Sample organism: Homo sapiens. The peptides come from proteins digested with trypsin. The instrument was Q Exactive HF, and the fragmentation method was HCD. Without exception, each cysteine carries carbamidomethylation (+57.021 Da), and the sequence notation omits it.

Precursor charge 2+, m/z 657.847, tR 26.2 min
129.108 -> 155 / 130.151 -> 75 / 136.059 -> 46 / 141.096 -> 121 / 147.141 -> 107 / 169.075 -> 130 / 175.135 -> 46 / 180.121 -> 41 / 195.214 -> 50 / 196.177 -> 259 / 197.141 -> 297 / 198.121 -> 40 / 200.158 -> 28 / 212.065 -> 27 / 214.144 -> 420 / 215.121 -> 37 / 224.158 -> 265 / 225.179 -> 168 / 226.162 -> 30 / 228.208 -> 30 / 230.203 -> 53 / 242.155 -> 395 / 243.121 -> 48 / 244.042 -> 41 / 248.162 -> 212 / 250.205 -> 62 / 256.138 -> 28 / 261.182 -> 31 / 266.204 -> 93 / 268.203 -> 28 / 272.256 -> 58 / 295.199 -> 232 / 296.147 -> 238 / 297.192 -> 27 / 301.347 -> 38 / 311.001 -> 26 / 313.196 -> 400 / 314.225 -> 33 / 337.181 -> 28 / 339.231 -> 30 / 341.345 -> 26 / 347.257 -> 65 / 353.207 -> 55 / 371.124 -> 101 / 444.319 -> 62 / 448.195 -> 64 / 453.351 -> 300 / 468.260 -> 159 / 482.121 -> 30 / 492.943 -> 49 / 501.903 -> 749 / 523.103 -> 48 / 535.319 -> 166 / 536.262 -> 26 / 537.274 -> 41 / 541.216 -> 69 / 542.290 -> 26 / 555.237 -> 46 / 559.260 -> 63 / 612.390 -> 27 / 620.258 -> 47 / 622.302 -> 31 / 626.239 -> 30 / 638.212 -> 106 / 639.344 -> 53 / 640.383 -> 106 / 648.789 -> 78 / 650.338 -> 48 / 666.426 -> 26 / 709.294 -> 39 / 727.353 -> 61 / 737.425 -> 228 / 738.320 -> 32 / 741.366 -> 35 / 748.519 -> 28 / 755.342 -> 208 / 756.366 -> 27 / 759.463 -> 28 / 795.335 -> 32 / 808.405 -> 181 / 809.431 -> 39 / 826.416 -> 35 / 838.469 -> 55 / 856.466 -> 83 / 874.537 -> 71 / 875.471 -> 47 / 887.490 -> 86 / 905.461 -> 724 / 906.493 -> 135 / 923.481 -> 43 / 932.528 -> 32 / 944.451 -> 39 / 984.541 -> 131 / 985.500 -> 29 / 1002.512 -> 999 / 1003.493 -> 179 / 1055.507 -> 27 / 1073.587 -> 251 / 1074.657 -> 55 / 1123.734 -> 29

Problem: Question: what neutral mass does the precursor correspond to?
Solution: Using (m/z − 1.00728) × 2, the mass is 1313.679 Da.

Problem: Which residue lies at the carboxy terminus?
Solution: Lysine, i.e. K.

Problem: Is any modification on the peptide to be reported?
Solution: No, none to report.

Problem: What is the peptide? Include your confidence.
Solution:
1) QLAPPASDSTVTK (0.98)

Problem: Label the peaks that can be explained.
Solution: 1002.512 y_10+, 905.461 y_9+, 313.196 b_3+, 242.155 b_2+, 1073.587 y_11+, 248.162 y_2+, 808.405 y_8+, 535.319 y_5+, 984.541 y_10-H2O+, 650.338 y_6+, 555.237 PPASDS internal, 537.274 y_11++, 985.500 y_10-NH3+, 1055.507 y_11-H2O+

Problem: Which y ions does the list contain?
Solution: y2, y5, y6, y8, y9, y10 and y11.

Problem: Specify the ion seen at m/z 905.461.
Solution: m/z 905.461 represents y_9+, namely the last 9 residues (PASDSTVTK), charge 1+.

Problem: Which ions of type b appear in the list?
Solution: b2 and b3.

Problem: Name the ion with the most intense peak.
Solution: Identity of m/z 1002.512: y_10+ - the last 10 residues (PPASDSTVTK), charge 1+.